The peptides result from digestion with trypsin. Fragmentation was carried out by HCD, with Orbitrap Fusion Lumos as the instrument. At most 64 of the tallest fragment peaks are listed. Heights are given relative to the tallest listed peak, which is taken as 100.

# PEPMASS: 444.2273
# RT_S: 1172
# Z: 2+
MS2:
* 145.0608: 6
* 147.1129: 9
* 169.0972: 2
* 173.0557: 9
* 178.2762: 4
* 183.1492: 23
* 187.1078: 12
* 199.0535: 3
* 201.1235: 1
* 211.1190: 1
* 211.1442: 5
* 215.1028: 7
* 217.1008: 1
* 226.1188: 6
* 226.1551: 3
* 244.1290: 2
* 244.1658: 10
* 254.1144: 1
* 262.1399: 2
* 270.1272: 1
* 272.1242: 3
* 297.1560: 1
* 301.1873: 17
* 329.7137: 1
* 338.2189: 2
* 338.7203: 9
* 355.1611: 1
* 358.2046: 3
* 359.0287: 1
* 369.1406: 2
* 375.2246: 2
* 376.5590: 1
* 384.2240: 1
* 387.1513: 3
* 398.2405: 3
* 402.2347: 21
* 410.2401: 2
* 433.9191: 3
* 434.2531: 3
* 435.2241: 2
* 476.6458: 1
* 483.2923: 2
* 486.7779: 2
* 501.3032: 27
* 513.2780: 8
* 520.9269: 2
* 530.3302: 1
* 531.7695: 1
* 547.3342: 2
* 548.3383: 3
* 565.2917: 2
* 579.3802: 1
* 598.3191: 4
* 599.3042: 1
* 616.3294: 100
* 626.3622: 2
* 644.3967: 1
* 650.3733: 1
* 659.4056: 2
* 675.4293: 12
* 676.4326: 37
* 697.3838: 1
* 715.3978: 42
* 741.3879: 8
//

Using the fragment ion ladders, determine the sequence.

At charge 2+, a precursor m/z of 444.2273 gives a neutral mass of 886.440 Da.

y series read C-terminus first; origin at water plus a proton (19.018):
y1 147.1129: +128.0951 = K
y2 244.1658: +97.0529 = P
y3 301.1873: +57.0215 = G
y4 402.2347: +101.0474 = T
y5 501.3032: +99.0685 = V
y6 616.3294: +115.0262 = D
y7 715.3978: +99.0684 = V
Gap from the last y ion to MH+: 172.05 = perhaps D + G (order unknown)

b series, N-terminal end first, starting from the mass of a proton (1.007):
b2 173.0557: +172.0484 = perhaps D + G (order unknown)
b3 272.1242: +99.0685 = V
b4 387.1513: +115.0271 = D

These steps get as far as <gap 172.0484>VDVTGPK, leaving the gaps open.

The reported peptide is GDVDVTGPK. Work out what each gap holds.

GD accounts for the 172.0484 gap (calc. 172.048).
Whole peptide: calculated 886.440 Da, measured 886.440.

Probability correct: 0.98
Assignments: 145.0608 [a2]; 147.1129 [y1]; 173.0557 [b2]; 187.1078 [DV-CO internal]; 201.1235 [VT internal]; 215.1028 [DV internal]; 226.1551 [y2-H2O]; 244.1290 [a3]; 244.1658 [y2]; 254.1144 [b3-H2O]; 272.1242 [b3]; 301.1873 [y3]; 358.2046 [y7^2]; 369.1406 [b4-H2O]; 384.2240 [y4-H2O]; 387.1513 [b4]; 402.2347 [y4]; 435.2241 [precursor-H2O^2]; 483.2923 [y5-H2O]; 501.3032 [y5]; 598.3191 [y6-H2O]; 599.3042 [y6-NH3]; 616.3294 [y6]; 697.3838 [y7-H2O]; 715.3978 [y7]
Apparently also in the isolation window: ARIGDLDK [z=2] - 262.1399 [y2]; 375.2246 [y3]; 513.2780 [b5]; 626.3622 [b6]; 741.3879 [b7]